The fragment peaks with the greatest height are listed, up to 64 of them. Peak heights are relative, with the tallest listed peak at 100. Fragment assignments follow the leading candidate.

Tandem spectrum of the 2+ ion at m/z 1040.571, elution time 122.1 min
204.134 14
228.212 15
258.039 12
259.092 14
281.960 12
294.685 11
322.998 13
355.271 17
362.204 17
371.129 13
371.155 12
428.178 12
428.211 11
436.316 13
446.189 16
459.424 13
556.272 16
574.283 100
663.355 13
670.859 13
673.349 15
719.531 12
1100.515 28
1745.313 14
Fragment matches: 204.134 y_2, 362.204 y_4, 574.283 y_6, 673.349 y_7, 1100.515 y_12, 355.271 b_3, 556.272 y_6-H2O, 371.155 int. PASD, 428.178 int. PN(deam)GTG, 428.211 int. NELA
Candidate: IKIVNELAVGPASDVPN(deam)GTGK
Confidence: 90%
Mods: deamidation on N17 | Elemental formula: C91H154N24O31 | Calculated monoisotopic mass: 2079.1212 Da | Matched intensity: 57% | Bonds covered: 6 of 20 | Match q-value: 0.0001 | From protein: Cytochrome b6-f complex iron-sulfur subunit (petC, Q9F722) | Neutral mass: 2079.127 Da | Residues the ladder does not order: I1-I3, V4-V9, G10-D14, P16-N17, G18-T19, G20-K21

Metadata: The sample is from Chlorobaculum tepidum TLS. Experimental condition: material: whole cell lysate; time: 20 hours post incubation. Enzyme: trypsin. Fragment ions were generated by HCD.